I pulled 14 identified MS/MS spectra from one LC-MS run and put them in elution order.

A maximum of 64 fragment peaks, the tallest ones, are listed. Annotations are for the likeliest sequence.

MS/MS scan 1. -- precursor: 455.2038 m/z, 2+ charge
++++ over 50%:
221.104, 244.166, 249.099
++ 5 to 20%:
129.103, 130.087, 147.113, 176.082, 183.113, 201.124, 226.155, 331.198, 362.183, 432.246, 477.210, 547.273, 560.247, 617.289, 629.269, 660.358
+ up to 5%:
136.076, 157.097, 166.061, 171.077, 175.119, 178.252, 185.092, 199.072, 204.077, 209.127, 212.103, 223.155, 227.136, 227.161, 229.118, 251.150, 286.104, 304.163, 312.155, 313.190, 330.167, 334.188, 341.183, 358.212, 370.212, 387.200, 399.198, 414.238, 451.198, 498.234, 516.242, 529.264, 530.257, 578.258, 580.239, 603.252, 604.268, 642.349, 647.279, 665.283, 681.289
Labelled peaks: y1 +R = 175.119; y2 +E = 304.163; y3 +M[+15.9949] = 451.198; y4 +E = 580.239; y5 +T = 681.289; b2 +EV = 229.118; b3 +T = 330.167; y3-64 = 387.200; y4-64 = 516.242; y5-64 = 617.289; b3-18 = 312.155; a2 = 201.124
Likeliest peptide: EVTEM[+15.9949]ER
Confidence: highly likely, 90%
Explained intensity: 7%
Neutral mass: 908.393 Da

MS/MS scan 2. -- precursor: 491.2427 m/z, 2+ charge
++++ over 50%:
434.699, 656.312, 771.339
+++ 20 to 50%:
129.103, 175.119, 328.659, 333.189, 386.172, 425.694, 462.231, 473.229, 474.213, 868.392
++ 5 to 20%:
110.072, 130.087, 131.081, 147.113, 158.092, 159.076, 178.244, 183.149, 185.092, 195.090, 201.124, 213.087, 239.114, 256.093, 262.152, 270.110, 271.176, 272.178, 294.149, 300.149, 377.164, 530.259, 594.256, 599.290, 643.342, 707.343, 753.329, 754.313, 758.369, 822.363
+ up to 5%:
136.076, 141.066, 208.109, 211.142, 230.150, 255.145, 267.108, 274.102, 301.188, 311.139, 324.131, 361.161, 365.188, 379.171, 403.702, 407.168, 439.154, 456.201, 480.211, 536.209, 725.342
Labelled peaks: y1 +R = 175.119; y2 +S = 262.152; y3 +A = 333.189; y4 +E = 462.231; y5 +H = 599.290; y5^2 = 300.149; y6 +G = 656.312; y6^2 = 328.659; y7 +D = 771.339; y7^2 = 386.172; y8 +P = 868.392; y8^2 = 434.699; b2 +LP = 211.142; y1-17 = 158.092; y7-18 = 753.329; y7-17 = 754.313; y7-18^2 = 377.164; y8-18^2 = 425.694; a2 = 183.149; internal-PD-28 = 185.092; internal-PD = 213.087; internal-HE-28 = 239.114; internal-HE = 267.108; internal-PDG = 270.110; internal-GHE = 324.131; internal-PDGH = 407.168; internal-PDGHE = 536.209; imm(H) = 110.072
Likeliest peptide: LPDGHEASR
Confidence: almost certain, 99%
Explained intensity: 68%
Neutral mass: 980.471 Da
Apparently also in the isolation window: ASDINDAM[+15.9949]K, charge 2, m/z 490.72; its peaks: y1 = 147.113; b2 = 159.076; b3 = 274.102; y2 = 294.149; y3 = 365.188; y4 = 480.211; y5 = 594.256; y6 = 707.343; y7 = 822.363

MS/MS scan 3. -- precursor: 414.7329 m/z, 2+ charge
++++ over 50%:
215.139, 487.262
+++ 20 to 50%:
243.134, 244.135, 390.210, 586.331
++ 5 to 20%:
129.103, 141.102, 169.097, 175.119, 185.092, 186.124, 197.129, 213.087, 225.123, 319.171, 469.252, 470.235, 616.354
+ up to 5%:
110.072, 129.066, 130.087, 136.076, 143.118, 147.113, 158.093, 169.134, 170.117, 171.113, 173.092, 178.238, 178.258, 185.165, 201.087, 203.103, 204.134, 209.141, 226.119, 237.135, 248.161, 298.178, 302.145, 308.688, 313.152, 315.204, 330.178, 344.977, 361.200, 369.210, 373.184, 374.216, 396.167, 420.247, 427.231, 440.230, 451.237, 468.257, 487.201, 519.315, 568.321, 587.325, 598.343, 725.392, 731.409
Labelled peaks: y1 +R = 175.119; y3 +GS = 319.171; y4 +A = 390.210; y5 +P = 487.262; y5^2 = 244.135; y6 +V = 586.331; b2 +EI = 243.134; y1-17 = 158.093; y3-17 = 302.145; y4-17 = 373.184; y5-18 = 469.252; y5-17 = 470.235; y6-18 = 568.321; b2-18 = 225.123; a2 = 215.139; internal-AG = 129.066; internal-PA-28 = 141.102; internal-PA = 169.097; internal-VP-28 = 169.134; internal-VP = 197.129; internal-PAG = 226.119; internal-PAGS = 313.152
Likeliest peptide: EIVPAGSR
Confidence: almost certain, 99%
Explained intensity: 76%
Neutral mass: 827.451 Da

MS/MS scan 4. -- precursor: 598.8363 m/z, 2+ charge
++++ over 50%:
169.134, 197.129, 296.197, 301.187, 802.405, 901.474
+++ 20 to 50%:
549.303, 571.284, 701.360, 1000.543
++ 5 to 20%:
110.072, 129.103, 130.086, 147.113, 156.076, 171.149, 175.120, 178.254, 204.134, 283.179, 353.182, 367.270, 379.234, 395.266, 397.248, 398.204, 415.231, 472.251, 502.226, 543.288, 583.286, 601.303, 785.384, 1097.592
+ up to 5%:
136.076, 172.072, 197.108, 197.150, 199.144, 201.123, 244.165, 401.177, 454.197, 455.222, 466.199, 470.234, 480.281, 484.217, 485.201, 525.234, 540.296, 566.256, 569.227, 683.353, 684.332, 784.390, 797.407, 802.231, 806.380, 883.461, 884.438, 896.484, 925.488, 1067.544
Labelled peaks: y1 +K = 147.113; y2 +G = 204.134; y3 +P = 301.187; y4 +N = 415.231; y5 +G = 472.251; y6 +A = 543.288; y8 +TG = 701.360; y9 +T = 802.405; y10 +V = 901.474; y11 +V = 1000.543; y12 +P = 1097.592; y12^2 = 549.303; b2 +VP = 197.129; b3 +V = 296.197; b4 +V = 395.266; b10 = 896.484; y1-18 = 129.103; y1-17 = 130.086; y3-18 = 283.179; y4-17 = 398.204; y5-17 = 455.222; y7-17 = 583.286; y8-18 = 683.353; y8-17 = 684.332; y9-18 = 784.390; y9-17 = 785.384; y10-18 = 883.461; y12-18^2 = 540.296; a2 = 169.134; a4 = 367.270; internal-VV-28 = 171.149; internal-GN = 172.072; internal-VV = 199.144; internal-VT = 201.123; internal-PVVT = 397.248
Likeliest peptide: VPVVTTGAGNPGK
Confidence: almost certain, 99%
Explained intensity: 84%
Neutral mass: 1195.658 Da

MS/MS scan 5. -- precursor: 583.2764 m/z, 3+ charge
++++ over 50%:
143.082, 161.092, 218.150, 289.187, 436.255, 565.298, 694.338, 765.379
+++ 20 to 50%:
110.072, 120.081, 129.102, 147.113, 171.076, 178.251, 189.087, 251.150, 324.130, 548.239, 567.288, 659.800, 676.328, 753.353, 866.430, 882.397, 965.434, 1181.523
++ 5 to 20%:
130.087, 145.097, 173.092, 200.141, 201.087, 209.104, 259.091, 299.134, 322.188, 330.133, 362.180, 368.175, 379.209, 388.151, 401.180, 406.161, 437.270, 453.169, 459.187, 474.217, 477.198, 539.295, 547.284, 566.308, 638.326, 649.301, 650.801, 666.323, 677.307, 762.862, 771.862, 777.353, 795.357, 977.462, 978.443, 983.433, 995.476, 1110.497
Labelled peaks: y1 +K = 147.113; y2 +A = 218.150; y3 +A = 289.187; y3^2 = 145.097; y4 +F = 436.255; y5 +E = 565.298; y6 +E = 694.338; y7 +A = 765.379; y8 +T = 866.430; y9 +E = 995.476; y10 +D = 1110.497; y11 +A = 1181.523; y12^2 +H = 659.800; b2 +ST = 189.087; b5 +QLH = 567.288; b6 +A = 638.326; b7 +D = 753.353; b8 +E = 882.397; y1-18 = 129.102; y1-17 = 130.087; y2-18 = 200.141; y5-18 = 547.284; y6-18 = 676.328; y9-18 = 977.462; y9-17 = 978.443; y12-18^2 = 650.801; y14-17^2 = 771.862; b2-18 = 171.076; b3-18 = 299.134; b7-18^2 = 368.175; b9-18 = 965.434; a2 = 161.092; a5 = 539.295; internal-AA = 143.082; internal-TA = 173.092; internal-AE = 201.087; internal-HA = 209.104; internal-LH = 251.150; internal-EE = 259.091; internal-LHA = 322.188; internal-HAD = 324.130; internal-QLH = 379.209; internal-EEF-18 = 388.151; internal-EEF = 406.161; internal-HADE = 453.169; internal-AEEF = 477.198; imm(H) = 110.072; imm(F) = 120.081
Likeliest peptide: STQLHADETAEEFAAK
Confidence: almost certain, 99%
Explained intensity: 85%
Neutral mass: 1746.807 Da

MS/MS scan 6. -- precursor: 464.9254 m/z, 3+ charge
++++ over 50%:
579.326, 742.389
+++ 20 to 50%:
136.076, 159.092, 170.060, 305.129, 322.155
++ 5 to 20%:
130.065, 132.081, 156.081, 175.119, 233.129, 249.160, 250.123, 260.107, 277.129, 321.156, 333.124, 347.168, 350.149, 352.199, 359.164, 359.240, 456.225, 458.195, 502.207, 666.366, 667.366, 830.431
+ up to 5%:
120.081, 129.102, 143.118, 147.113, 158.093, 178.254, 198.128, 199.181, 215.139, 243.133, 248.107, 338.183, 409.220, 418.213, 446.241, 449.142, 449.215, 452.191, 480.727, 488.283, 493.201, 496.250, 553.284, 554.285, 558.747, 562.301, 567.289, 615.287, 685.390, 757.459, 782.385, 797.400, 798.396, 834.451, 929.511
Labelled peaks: y1 +R = 175.119; y3 +GD = 347.168; y4 +V = 446.241; y9 = 929.511; b9 = 834.451; y1-17 = 158.093
Likeliest peptide: IAAAHALADLVGDR
Confidence: highly likely, 90%
Explained intensity: 6%
Neutral mass: 1391.754 Da

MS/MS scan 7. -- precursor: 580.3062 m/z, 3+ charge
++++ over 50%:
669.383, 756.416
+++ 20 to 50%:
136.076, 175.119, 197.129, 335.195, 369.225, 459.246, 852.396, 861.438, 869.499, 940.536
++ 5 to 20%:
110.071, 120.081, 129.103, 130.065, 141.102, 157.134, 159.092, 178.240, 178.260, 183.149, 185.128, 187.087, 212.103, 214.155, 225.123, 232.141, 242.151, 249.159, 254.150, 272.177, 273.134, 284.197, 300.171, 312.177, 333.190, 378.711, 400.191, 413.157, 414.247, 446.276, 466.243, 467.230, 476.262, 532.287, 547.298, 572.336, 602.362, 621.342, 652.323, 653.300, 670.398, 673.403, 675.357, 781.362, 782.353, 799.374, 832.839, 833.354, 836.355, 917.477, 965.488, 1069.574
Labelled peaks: y1 +R = 175.119; y2 +H = 312.177; y3 +F = 459.246; y4 +I = 572.336; y5 +P = 669.383; y5^2 = 335.195; y6 +S = 756.416; y6^2 = 378.711; y7 +L = 869.499; y8 +A = 940.536; y9 +E = 1069.574; b2 +QL = 242.151; b7 = 799.374; b2-17 = 225.123; b5-18 = 466.243; b6-18 = 652.323; b6-17 = 653.300; b7-18 = 781.362; b7-17 = 782.353; b8-18 = 852.396; b9-18 = 965.488; a2 = 214.155; internal-AL-28 = 157.134; internal-AL = 185.128; imm(H) = 110.071; imm(F) = 120.081; imm(W) = 159.092
Likeliest peptide: QLGANWEALSPIFHR
Confidence: almost certain, 99%
Explained intensity: 58%
Neutral mass: 1737.897 Da
Apparently also in the isolation window: LWWQAPGFR, charge 2, m/z 580.80; its peaks: b2 = 300.171; y4 = 476.262; y5 = 547.298; y6 = 675.357; y7 = 861.438

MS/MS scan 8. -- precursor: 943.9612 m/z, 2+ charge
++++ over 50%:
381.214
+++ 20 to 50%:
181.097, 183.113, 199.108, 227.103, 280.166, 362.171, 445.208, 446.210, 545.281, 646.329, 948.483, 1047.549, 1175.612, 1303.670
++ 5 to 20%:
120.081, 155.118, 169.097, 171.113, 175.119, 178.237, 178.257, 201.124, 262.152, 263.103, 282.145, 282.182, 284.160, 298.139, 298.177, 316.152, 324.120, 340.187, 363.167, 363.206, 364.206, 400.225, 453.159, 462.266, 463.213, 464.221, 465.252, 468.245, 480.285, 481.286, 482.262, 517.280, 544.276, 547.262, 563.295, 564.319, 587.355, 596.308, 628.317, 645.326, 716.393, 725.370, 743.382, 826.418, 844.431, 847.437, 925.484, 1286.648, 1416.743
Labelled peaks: y1 +R = 175.119; y5 = 587.355; y6 +E = 716.393; y7 +M = 847.437; y8 +T = 948.483; y9 +V = 1047.549; y10 +Q = 1175.612; y11 +Q = 1303.670; y12 +L = 1416.743; y11-17 = 1286.648; b3-18 = 324.120; b4-18 = 453.159; internal-PEL = 340.187; internal-PELQ = 468.245; internal-PELQQ = 596.308
Likeliest peptide: EDPELQQVTMEAVLER
Confidence: almost certain, 99%
Explained intensity: 26%
Source protein: DNA topoisomerase I (Moth_0675, Q2RKN9)
Species: Moorella thermoacetica
Neutral mass: 1885.908 Da

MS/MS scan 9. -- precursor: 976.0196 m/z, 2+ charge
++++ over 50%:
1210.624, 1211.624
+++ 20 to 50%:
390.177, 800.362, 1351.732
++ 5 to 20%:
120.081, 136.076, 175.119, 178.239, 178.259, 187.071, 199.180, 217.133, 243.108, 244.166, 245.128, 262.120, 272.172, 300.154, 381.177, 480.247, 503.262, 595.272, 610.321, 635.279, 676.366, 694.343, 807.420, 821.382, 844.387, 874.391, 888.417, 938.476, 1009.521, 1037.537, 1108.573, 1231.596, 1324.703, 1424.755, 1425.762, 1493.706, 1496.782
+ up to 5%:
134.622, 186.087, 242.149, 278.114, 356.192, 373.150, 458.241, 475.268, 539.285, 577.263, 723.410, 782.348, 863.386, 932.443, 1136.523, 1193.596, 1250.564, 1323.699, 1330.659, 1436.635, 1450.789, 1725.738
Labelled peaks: y1 +R = 175.119; y12 = 1210.624; y13 +I = 1323.699; y14 +T = 1424.755; b17 = 1450.789; y12-17 = 1193.596; b7-18 = 610.321; b8-18 = 723.410; imm(Y) = 136.076
Likeliest peptide: GVGELATIPTAAAVAGAYYR
Confidence: highly likely, 90%
Explained intensity: 16%
Neutral mass: 1950.025 Da

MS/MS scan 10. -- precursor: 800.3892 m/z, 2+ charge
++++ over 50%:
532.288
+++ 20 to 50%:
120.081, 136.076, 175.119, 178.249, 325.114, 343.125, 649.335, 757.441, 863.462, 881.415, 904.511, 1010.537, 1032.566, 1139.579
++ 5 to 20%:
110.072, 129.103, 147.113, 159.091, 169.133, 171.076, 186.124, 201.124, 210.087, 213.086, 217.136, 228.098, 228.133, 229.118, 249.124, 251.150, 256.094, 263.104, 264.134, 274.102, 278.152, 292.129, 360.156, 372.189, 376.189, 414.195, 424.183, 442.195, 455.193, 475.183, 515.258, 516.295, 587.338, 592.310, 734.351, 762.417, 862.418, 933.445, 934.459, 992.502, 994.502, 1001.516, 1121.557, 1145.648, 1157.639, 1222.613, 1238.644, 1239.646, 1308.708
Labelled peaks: y1 +R = 175.119; y4 +PPY = 532.288; y6 +SD = 734.351; y7 +F = 881.415; y8 +I = 994.502; y10 +DL = 1222.613; y4-17 = 515.258; b2-18 = 213.086; b3-18 = 360.156; b4-18 = 475.183; internal-FDL = 376.189; imm(F) = 120.081; imm(Y) = 136.076
Likeliest peptide: ETFDLIFSDPPYR
Confidence: almost certain, 99%
Explained intensity: 28%
Neutral mass: 1598.764 Da
Apparently also in the isolation window: DGTSVEFTIGSNIMK, charge 2, m/z 799.89; its peaks: y1 = 147.113; b3 = 274.102; y2 = 278.152; y5 = 592.310; y6 = 649.335; y7 = 762.417; y8 = 863.462; y9 = 1010.537; y10 = 1139.579; y11 = 1238.644

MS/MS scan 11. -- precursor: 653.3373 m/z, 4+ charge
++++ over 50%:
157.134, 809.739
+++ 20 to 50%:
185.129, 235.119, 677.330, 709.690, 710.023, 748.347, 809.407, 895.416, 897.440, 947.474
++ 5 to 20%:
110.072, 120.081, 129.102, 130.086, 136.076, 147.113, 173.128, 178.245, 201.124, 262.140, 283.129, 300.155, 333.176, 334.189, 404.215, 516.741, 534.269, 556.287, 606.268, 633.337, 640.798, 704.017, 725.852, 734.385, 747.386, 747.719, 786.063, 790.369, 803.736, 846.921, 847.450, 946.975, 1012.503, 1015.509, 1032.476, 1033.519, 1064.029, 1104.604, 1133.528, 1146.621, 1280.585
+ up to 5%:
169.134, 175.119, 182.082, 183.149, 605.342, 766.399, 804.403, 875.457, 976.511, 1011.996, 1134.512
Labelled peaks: y1 +K = 147.113; y2 +D = 262.140; y3 +A = 333.176; y4 +A = 404.215; y6 +SD = 606.268; y8 +AA = 748.347; y9 +F = 895.416; y10 +H = 1032.476; y10^2 = 516.741; y11 +T = 1133.528; y12 +F = 1280.585; y12^2 = 640.798; y14^2 +GI = 725.852; y15^2 +E = 790.369; y16^2 +L = 846.921; y17^2 +T = 897.440; y18^2 +V = 946.975; y19^2 +H = 1015.509; y20^2 +P = 1064.029; y20^3 = 709.690; y21^3 +L = 747.386; y23^3 +AD = 809.407; b2 +AI = 185.129; y1-18 = 129.102; y1-17 = 130.086; a2 = 157.134; internal-VT-28 = 173.128; internal-VT = 201.124; internal-PH = 235.119; internal-IAD = 300.155; internal-PHV = 334.189; imm(H) = 110.072; imm(F) = 120.081; y20^3 M+1 = 710.023; y21^3 M+1 = 747.719; y23^3 M+1 = 809.739; y18^2 M+1 = 947.474
Likeliest peptide: AIADLPHVTLEGIFTHFAASDAADK
Confidence: almost certain, 99%
Explained intensity: 77%
Neutral mass: 2609.320 Da

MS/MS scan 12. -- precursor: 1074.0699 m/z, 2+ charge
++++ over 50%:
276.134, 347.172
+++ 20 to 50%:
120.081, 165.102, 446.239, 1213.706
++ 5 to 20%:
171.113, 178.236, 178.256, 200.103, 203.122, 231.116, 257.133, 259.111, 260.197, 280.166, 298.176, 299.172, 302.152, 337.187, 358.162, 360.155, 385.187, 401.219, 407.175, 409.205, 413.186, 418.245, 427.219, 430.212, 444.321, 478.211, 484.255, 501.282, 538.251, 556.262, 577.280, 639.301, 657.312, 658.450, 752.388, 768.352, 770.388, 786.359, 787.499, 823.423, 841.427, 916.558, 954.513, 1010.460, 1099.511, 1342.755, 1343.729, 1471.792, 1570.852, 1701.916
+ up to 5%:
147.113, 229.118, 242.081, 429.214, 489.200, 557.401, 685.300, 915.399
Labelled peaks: y1 +K = 147.113; y2 +L = 260.197; y4 +AI = 444.321; y5 +I = 557.401; y6 +T = 658.450; y7 +E = 787.499; y11 = 1213.706; y12 +E = 1342.755; y13 +E = 1471.792; y14 +V = 1570.852; y15 +M = 1701.916; b2 +FQ = 276.134; b3 +A = 347.172; b4 +V = 446.239; b5 +M = 577.280; b2-17 = 259.111; b4-17 = 429.214; a4 = 418.245; internal-AV = 171.113; internal-QA = 200.103; internal-VM-28 = 203.122; internal-VE = 229.118; internal-VM = 231.116; internal-PTV-18 = 280.166; internal-PTV = 298.176; internal-QAV = 299.172; internal-AVM = 302.152; internal-VEE = 358.162; internal-AVMV = 401.219; internal-EPTV = 427.219; internal-QAVM = 430.212; internal-MVEE = 489.200; internal-PTVEE = 556.262; internal-PTVEET = 657.312; imm(F) = 120.081
Likeliest peptide: FQAVMVEEPTVEETIAILK
Confidence: almost certain, 99%
Explained intensity: 69%
Neutral mass: 2146.125 Da

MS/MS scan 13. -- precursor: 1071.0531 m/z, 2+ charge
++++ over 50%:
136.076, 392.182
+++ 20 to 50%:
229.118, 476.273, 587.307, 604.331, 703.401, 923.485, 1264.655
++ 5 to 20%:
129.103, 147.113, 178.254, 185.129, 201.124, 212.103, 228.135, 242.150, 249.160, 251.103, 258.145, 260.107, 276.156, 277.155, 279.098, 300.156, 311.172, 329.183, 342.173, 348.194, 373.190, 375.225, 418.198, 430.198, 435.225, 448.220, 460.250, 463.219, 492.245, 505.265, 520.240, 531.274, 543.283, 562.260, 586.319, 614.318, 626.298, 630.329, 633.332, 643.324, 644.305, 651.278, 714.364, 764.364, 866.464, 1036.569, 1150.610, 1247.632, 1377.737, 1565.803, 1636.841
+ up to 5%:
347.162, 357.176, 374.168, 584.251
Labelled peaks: y1 +K = 147.113; y2 +E = 276.156; y3 +V = 375.225; y4 +T = 476.273; y5 +Q = 604.331; y6 +V = 703.401; y7 +Y = 866.464; y8 +G = 923.485; y9 +L = 1036.569; y10 +N = 1150.610; y11 +N = 1264.655; y12 +L = 1377.737; y14 +GM = 1565.803; y15 +A = 1636.841; b2 +LD = 229.118; b3 +Y = 392.182; b4 +L = 505.265; b6 +AG = 633.332; b7 +M = 764.364; y1-18 = 129.103; y2-18 = 258.145; y5-18 = 586.319; y5-17 = 587.307; y11-17 = 1247.632; b3-18 = 374.168; a2 = 201.124; internal-LA = 185.129; internal-LN = 228.135; internal-LAG = 242.150; internal-YL-28 = 249.160; internal-DY-28 = 251.103; internal-AGM = 260.107; internal-YL = 277.155; internal-DY = 279.098; internal-VQT-18 = 311.172; internal-VQT = 329.183; internal-YLA = 348.194; internal-LAGM = 373.190; internal-NLGY = 448.220; internal-DYLA = 463.219; internal-YVQT = 492.245; imm(Y) = 136.076
Likeliest peptide: LDYLAGMLNNLGYVQTVEK
Confidence: almost certain, 99%
Explained intensity: 83%
Neutral mass: 2140.092 Da

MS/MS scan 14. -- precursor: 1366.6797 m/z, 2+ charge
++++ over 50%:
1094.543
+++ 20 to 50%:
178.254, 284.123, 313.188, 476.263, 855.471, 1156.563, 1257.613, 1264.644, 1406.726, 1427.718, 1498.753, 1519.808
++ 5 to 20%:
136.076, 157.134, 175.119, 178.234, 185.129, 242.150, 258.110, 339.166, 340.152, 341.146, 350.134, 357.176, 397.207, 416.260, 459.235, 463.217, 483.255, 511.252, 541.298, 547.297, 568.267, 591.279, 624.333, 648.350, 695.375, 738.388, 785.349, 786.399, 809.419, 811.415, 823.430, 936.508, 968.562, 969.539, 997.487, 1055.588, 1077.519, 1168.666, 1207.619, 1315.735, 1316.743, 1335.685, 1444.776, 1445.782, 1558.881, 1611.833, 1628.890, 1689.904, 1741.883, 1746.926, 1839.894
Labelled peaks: y1 +R = 175.119; y4 +GLA = 416.260; y8 = 855.471; y9 +L = 968.562; y10 +S = 1055.588; y11 +L = 1168.666; y12 +F = 1315.735; y13 +E = 1444.776; y15 +AL = 1628.890; y12 M+1 = 1316.743; y13 M+1 = 1445.782
Likeliest peptide: ASQEQVENSMALEFLSLPENVGLAR
Confidence: highly likely, 90%
Explained intensity: 16%
Source protein: Anti-sigma F factor (spoIIAB, Q2RID3)
Species: Moorella thermoacetica
Neutral mass: 2731.345 Da
Apparently also in the isolation window: YSSPGEIMQEIAGLTPSYAGITYER, charge 2, m/z 1367.15; its peaks: y7 = 809.419; y10 = 1156.563; y11 = 1257.613; y13 = 1427.718; y14 = 1498.753; y15 = 1611.833

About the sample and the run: The sample derives from Moorella thermoacetica ATCC 39073. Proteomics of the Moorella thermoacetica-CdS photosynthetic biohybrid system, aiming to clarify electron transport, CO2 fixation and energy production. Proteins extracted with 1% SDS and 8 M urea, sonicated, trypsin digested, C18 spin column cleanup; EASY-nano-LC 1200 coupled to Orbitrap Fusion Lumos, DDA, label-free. Conditions of this sample: strain: ATCC 39073. Digestion protease: trypsin. These are HCD spectra acquired on Orbitrap Fusion Lumos.